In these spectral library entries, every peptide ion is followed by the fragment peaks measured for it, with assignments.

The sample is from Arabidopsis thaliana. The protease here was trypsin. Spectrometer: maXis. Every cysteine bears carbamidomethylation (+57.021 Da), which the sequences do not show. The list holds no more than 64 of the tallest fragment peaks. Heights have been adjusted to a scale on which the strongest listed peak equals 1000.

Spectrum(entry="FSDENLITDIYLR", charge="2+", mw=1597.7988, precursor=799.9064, MZ=np.array([350.135, 390.129, 404.203, 408.138, 423.203, 432.203, 447.230, 451.266, 453.738, 479.175, 491.223, 521.221, 545.284, 551.329, 553.334, 564.348, 574.298, 576.195, 593.221, 617.308, 631.344, 634.309, 644.357, 661.280, 664.335, 679.377, 689.279, 706.307, 721.433, 722.440, 723.440, 724.361, 740.912, 747.408, 749.359, 759.383, 780.422, 782.371, 786.376, 790.892, 791.389, 794.417, 795.900, 803.381, 804.450, 807.404, 819.387, 822.509, 893.506, 906.474, 932.497, 961.501, 966.461, 991.513, 998.535, 1006.592, 1009.020, 1045.581, 1065.572, 1074.584, 1079.551, 1121.642, 1181.683, 1192.623]), int=np.array([114, 151, 158, 375, 92, 167, 80, 121, 139, 100, 123, 281, 111, 437, 289, 136, 145, 168, 115, 76, 146, 126, 100, 109, 87, 175, 226, 224, 74, 134, 271, 89, 78, 72, 85, 365, 1000, 85, 79, 100, 151, 95, 162, 267, 91, 85, 98, 168, 775, 189, 123, 115, 646, 78, 143, 202, 153, 128, 82, 92, 512, 81, 94, 220]), assignment=["b(3)", "", "", "", "", "", "", "y(3)", "", "b(4)", "", "", "", "", "", "y(4)", "", "b(5)-NH3", "b(5)", "", "", "", "", "", "", "y(5)", "b(6)-NH3", "b(6)", "", "", "", "", "", "", "", "", "y(6)", "", "", "parent-H2O++", "parent-NH3++", "", "", "", "", "", "b(7)", "", "y(7)", "", "", "", "", "", "", "y(8)", "", "", "", "", "", "", "", ""])
Confidence in the match: confident

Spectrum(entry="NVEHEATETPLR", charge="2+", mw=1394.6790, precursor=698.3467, MZ=np.array([214.119, 216.136, 221.100, 249.096, 267.109, 271.139, 302.133, 313.194, 329.284, 343.161, 380.955, 384.218, 385.256, 396.151, 431.182, 469.275, 480.221, 486.305, 527.270, 534.259, 536.248, 555.281, 565.288, 570.201, 578.266, 581.262, 582.283, 591.790, 592.225, 609.264, 615.339, 619.293, 641.327, 646.329, 664.331, 667.388, 667.865, 669.330, 670.379, 680.299, 680.824, 683.332, 688.328, 689.334, 695.328, 695.381, 696.275, 700.388, 700.838, 702.385, 716.393, 768.432, 784.412, 787.354, 787.429, 859.461, 865.443, 898.448, 910.395, 916.472, 994.479, 1009.504, 1053.537, 1183.567]), int=np.array([158, 114, 112, 187, 321, 104, 118, 162, 95, 146, 91, 119, 176, 266, 139, 129, 166, 215, 244, 89, 88, 90, 86, 91, 111, 126, 133, 108, 80, 285, 132, 67, 268, 126, 163, 100, 124, 72, 76, 158, 110, 64, 197, 408, 89, 345, 124, 164, 116, 93, 424, 88, 63, 69, 935, 74, 257, 152, 99, 1000, 92, 100, 410, 353]), assignment=["b(2)", "", "", "int EH-H2O", "int EH", "", "int EAT", "", "", "b(3)", "", "", "y(3)", "int EHE", "", "y(4)-NH3", "b(4)", "y(4)", "y(9)++", "", "", "", "", "", "", "", "", "y(10)++", "", "b(5)", "y(5)", "", "y(11)++", "", "", "", "", "", "", "b(6)", "", "", "", "parent-H2O++", "", "", "", "", "", "", "y(6)", "", "", "", "y(7)", "", "", "", "b(8)", "y(8)", "", "", "y(9)", ""])
Confidence in the match: confident

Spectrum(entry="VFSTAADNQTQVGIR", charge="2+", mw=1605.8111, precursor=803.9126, MZ=np.array([232.143, 247.144, 259.074, 277.084, 325.163, 343.159, 345.222, 346.126, 358.145, 371.196, 376.152, 389.185, 401.213, 405.208, 413.205, 443.230, 444.293, 471.225, 472.279, 480.209, 487.253, 489.236, 504.249, 515.281, 530.238, 541.283, 549.299, 551.249, 597.334, 669.318, 673.400, 689.368, 713.327, 715.307, 728.380, 732.357, 741.354, 765.432, 772.348, 784.361, 787.356, 792.377, 792.869, 793.901, 800.882, 801.421, 801.458, 805.892, 806.389, 842.373, 915.498, 936.430, 961.473, 969.465, 1000.440, 1030.527, 1041.504, 1069.521, 1101.562, 1113.527, 1122.523, 1273.646, 1300.598, 1360.678]), int=np.array([77, 82, 97, 81, 76, 154, 127, 80, 252, 70, 270, 82, 108, 73, 73, 193, 81, 80, 87, 99, 130, 196, 69, 102, 90, 88, 70, 107, 190, 103, 99, 120, 82, 72, 68, 103, 123, 143, 124, 89, 72, 125, 136, 82, 188, 442, 1000, 233, 378, 73, 142, 86, 158, 99, 358, 233, 84, 117, 269, 326, 75, 76, 93, 108]), assignment=["", "b(2)", "", "", "", "", "y(3)", "", "", "", "", "", "", "", "", "", "y(4)", "", "", "", "", "", "", "", "", "", "", "", "", "", "y(6)", "", "", "", "", "", "", "", "", "", "", "", "", "", "", "", "y(7)", "", "", "", "y(8)", "", "", "", "", "y(9)", "", "", "y(10)", "", "", "y(12)", "", "y(13)"])
Confidence in the match: confident